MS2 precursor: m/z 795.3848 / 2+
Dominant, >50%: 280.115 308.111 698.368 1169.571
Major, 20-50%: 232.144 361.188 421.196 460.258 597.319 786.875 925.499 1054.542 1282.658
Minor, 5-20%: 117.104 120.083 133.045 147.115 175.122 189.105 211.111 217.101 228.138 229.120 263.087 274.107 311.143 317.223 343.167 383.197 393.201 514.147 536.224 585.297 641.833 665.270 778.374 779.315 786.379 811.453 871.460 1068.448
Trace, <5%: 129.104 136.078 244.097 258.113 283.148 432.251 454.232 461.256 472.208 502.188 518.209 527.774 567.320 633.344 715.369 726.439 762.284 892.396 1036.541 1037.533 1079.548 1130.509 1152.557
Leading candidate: C(+57.02)FIDENITHVEGR
Confidence: very high, 99%
Theoretical neutral mass: 1588.7304 Da
Mass error: +15.5 ppm
Bond coverage: 12 of 12
Organism: Brochothrix thermosphacta
Interpreted peaks: 120.083: Imm-F | 133.045: a1 | 175.122: y1 | 228.138: NI internal | 229.120: ID internal | 232.144: y2 | 244.097: EN internal | 280.115: a2 | 308.111: b2 | 361.188: y3 | 393.201: a3 | 421.196: b3 | 460.258: y4 | 472.208: IDEN internal | 518.209: b4-H2O | 527.774: y9++ | 536.224: b4 | 597.319: y5 | 641.833: y11++ | 665.270: b5 | 698.368: y6 | 715.369: y12++ | 762.284: b6-NH3 | 779.315: b6 | 786.379: precursor-H2O++ | 786.875: precursor-NH3++ | 811.453: y7 | 892.396: b7 | 925.499: y8 | 1036.541: y9-H2O | 1054.542: y9 | 1130.509: b9 | 1169.571: y10 | 1282.658: y11

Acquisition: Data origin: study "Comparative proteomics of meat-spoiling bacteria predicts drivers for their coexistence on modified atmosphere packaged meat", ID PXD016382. Sample details: material: bacterial cells; medium: meat simulation medium; time: exponential growth phase. Proteins were proteolysed with trypsin. The peptide ions were fragmented by HCD; the mass spectrometer was Q Exactive HF-X.